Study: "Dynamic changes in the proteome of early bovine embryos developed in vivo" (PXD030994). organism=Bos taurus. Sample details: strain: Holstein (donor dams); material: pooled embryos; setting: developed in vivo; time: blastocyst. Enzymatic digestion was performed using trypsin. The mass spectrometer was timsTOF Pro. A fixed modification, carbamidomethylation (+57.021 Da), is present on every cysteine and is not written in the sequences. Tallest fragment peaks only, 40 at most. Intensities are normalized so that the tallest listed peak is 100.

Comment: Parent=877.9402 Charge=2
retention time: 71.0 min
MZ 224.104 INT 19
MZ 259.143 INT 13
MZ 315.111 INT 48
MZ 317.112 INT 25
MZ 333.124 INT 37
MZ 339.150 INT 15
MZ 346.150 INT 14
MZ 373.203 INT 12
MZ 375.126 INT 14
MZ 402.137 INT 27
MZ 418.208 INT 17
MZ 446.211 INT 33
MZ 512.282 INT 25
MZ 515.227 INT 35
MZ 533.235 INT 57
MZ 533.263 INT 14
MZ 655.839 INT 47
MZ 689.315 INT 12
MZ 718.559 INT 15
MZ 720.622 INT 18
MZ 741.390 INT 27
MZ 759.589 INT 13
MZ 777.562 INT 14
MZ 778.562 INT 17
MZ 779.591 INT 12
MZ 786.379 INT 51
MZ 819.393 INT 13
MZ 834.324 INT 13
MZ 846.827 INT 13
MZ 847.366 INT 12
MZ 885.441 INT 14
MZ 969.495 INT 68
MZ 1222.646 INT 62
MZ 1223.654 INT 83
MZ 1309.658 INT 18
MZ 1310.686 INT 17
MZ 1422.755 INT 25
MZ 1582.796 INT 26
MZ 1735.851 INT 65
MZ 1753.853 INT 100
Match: ATCISPGVVETQFAFK (firm)
Mods: only the fixed ones
Theoretical neutral mass: 1753.8709 Da
Precursor error: -2.9 ppm
Bonds covered: 8 of 15
Organism: Bos taurus
Neutral mass: 1753.866 Da
Order not shown by the fragments: A1-T2, P6-V8, T11-Q12, F13-K16
Labelled peaks: 512.282: y4 | 741.390: y6 | 969.495: y8 | 1222.646: y11 | 1309.658: y12 | 1422.755: y13 | 1582.796: y14 | 333.124: b3 | 446.211: b4 | 533.235: b5 | 786.379: b8 | 885.441: b9 | 315.111: b3-18 | 515.227: b5-18 | 418.208: a4 | 1223.654: y11+i